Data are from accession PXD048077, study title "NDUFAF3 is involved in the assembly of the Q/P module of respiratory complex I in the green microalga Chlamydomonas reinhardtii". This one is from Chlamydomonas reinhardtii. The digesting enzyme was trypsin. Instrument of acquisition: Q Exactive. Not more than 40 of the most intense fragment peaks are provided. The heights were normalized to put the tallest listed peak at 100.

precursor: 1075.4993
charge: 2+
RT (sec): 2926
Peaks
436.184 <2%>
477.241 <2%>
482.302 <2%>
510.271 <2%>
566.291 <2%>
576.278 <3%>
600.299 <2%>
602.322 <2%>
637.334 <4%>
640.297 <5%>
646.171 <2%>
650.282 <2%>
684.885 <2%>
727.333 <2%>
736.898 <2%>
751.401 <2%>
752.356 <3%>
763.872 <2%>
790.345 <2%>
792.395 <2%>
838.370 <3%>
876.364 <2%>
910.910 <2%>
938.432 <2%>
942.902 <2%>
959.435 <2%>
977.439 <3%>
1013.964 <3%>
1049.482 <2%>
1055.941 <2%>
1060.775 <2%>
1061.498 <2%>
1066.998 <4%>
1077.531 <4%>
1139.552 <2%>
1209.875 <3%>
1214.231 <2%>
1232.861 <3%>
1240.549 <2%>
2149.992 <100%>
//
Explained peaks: 566.291 (y6) | 637.334 (y7) | 752.356 (y8) | 938.432 (y10) | 910.910 (y17^2+) | 640.297 (b5) | 727.333 (b6) | 838.370 (b7-H2O) | 1066.998 (p-NH3^2+) | 2149.992 (p)
Proposed sequence: SLEYFSEVKEADDAGAFGSK (90%)
Calculated mass: 2148.9851 Da | Precursor error: -0.5 ppm | Bond coverage: 7 of 19 | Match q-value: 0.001 | Protein match: thioredoxin-dependent peroxiredoxin (CHLRE_17g743897v5, A0A2K3CRX7) | Species: Chlamydomonas reinhardtii | Observed mass: 2148.984 Da